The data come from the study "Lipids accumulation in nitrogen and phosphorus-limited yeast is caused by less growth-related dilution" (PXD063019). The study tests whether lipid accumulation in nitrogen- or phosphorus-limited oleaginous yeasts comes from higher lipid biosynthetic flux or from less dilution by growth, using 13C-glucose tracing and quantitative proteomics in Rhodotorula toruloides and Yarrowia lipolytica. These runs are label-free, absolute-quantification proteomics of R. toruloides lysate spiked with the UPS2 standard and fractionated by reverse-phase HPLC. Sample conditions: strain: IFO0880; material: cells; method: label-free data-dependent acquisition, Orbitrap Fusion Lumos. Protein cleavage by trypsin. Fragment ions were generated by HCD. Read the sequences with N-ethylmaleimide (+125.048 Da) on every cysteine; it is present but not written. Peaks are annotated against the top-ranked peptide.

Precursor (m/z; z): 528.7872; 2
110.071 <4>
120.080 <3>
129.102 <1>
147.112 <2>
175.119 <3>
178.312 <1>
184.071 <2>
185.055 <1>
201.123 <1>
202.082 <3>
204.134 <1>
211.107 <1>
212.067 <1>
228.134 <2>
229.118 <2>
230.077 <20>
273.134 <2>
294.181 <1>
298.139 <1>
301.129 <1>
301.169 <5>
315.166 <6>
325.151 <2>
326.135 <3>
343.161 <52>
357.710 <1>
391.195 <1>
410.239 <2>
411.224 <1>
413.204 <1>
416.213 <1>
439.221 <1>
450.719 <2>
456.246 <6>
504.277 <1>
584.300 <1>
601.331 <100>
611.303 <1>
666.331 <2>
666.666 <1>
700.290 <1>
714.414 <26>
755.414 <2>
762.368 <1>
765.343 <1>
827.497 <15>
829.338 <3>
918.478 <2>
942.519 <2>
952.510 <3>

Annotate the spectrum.
175.119 → y1
391.195 → y3
504.277 → y4
601.331 → y5
301.169 → y5^2+
714.414 → y6
357.710 → y6^2+
827.497 → y7
942.519 → y8
230.077 → b2
343.161 → b3
456.246 → b4
584.300 → y5-17
212.067 → b2-18
325.151 → b3-18
326.135 → b3-17
439.221 → b4-17
202.082 → a2
315.166 → a3
201.123 → internal LS
229.118 → internal DL

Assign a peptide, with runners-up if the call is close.
NDLLPLSER [99%]

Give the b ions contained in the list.
b2, b3 and b4.

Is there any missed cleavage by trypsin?
The peptide contains none.